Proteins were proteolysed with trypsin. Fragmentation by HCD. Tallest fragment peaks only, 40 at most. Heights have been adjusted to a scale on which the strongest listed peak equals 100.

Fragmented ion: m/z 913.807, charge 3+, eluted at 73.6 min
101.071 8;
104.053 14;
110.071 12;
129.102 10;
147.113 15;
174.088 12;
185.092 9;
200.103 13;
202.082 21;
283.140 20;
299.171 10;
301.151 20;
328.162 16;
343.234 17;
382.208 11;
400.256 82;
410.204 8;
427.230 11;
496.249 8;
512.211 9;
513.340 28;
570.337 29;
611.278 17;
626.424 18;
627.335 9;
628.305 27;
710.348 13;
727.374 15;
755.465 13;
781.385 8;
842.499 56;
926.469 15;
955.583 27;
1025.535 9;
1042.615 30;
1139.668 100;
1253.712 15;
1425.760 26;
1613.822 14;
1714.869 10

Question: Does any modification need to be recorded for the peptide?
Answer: No, there is none to report.

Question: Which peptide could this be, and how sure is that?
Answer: NSVGGNVVAQVTGMGDNPSLSELIGPVK (confidence 99%)

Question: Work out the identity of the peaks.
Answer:
101.071: imm(Q)
104.053: imm(M)
129.102: y1-H2O
147.113: y1
174.088: a2
185.092: int. PS
200.103: int. AQ
202.082: b2
283.140: b3-H2O
299.171: int. VAQ
301.151: b3
328.162: int. VGGN
343.234: y3
400.256: y4
512.211: b6-NH3
513.340: y5
570.337: y11^2+
611.278: b7-NH3
626.424: y6
627.335: int. PSLSEL
628.305: b7
710.348: b8-NH3
727.374: b8
755.465: y7
781.385: b9-NH3
842.499: y8
926.469: b10
955.583: y9
1025.535: b11
1042.615: y10
1139.668: y11
1253.712: y12
1425.760: y14
1613.822: y16
1714.869: y17